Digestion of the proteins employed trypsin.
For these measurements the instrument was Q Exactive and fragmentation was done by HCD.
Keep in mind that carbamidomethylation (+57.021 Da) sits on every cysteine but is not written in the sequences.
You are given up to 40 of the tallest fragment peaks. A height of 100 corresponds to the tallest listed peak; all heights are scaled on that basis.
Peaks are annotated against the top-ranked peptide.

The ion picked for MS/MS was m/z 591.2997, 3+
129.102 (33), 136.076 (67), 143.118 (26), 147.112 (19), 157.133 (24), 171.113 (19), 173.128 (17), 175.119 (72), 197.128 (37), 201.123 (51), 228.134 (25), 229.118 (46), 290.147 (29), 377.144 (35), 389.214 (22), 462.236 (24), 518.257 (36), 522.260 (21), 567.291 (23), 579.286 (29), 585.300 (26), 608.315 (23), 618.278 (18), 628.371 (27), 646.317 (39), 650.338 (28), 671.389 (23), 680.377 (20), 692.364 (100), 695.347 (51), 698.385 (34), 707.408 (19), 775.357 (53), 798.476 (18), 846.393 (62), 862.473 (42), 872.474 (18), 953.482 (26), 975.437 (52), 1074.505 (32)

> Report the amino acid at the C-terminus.
It is arginine (R).

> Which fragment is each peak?
175.119 y1, 290.147 y2, 389.214 y3, 518.257 y4, 567.291 b6-H2O, 585.300 b6, 646.317 y5, 680.377 b7-H2O, 698.385 b7, 775.357 y6, 846.393 y7, 975.437 y8, 1074.505 y9

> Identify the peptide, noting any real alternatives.
QAAQSVIVEAEQEVDR [secure]